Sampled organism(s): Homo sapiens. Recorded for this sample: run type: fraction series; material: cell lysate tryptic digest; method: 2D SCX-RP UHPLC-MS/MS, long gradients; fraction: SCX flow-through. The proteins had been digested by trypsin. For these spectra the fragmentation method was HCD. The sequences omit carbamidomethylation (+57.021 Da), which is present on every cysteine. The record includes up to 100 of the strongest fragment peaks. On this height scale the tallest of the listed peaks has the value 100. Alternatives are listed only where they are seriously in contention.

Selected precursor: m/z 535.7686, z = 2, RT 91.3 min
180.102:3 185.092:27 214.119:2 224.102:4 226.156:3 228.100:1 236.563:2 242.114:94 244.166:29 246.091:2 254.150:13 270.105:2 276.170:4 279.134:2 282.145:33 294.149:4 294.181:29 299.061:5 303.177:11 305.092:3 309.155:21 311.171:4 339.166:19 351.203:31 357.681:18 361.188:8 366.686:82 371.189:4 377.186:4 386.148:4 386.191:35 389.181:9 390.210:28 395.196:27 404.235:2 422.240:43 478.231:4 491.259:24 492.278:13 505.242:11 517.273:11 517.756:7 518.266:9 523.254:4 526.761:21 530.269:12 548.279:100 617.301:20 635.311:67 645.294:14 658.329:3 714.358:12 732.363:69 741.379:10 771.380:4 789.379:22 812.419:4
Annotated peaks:
y3	303.18
y4	390.21
y5	491.26
y6	548.28
y7	635.31
y8	732.36
y8^2	366.69
y9	789.38
y9^2	395.20
b3	282.15
b4	339.17
b6	523.25
y6-H2O	530.27
y7-H2O	617.30
y7-H2O^2	309.16
y8-H2O	714.36
y8-H2O^2	357.68
y9-H2O	771.38
y9-H2O^2	386.19
b6-H2O	505.24
a3	254.15
a4	311.17
precursor-H2O^2	526.76
int(PS)	185.09
int(GPS-H2O)	224.10
int(GPS)	242.11
Best match: [Gln->pyro-Glu]-QGLGPSGTSGAR
ID confidence: 99%
Mods: cyclisation to pyroglutamate on the N-terminus
Calculated mass: 1069.5152 Da
Bond coverage: 7 of 11
Taxon: Homo sapiens
Residues whose order the peaks leave open: Q1-L3, G10-R12